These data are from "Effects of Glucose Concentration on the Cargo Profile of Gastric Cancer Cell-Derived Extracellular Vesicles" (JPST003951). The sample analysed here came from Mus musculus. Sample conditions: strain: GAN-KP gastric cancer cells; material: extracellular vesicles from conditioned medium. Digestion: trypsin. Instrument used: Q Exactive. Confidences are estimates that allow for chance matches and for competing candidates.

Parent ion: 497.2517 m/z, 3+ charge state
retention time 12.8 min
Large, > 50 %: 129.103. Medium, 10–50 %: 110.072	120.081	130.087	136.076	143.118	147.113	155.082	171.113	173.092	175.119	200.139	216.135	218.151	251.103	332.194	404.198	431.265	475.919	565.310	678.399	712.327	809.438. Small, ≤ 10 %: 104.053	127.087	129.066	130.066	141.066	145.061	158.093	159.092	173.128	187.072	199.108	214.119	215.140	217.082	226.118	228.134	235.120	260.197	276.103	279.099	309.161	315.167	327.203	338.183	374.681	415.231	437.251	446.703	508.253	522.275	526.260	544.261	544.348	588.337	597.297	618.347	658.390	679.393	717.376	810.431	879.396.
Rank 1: M(ox)GNKPHMIQVYR
Match confidence: high
Modified residues: oxidation on M1; Formula: C64H104N20O17S2; Theoretical neutral mass: 1488.7330 Da; Intensity explained: 24%; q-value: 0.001; Precursor neutral mass: 1488.733 Da; Residues whose order the peaks leave open: M1-K4
Identified fragments: immonium Y (136.076), immonium H (110.072), y1 (175.119), y4 (565.310), y5 (678.399), y6 (809.438), parent-CH4SO+++ (475.919), immonium M (104.053), y3 (437.251), b2-CH4SO (141.066), y8++ (522.275), y1-NH3 (158.093), b5 (544.261), y2 (338.183)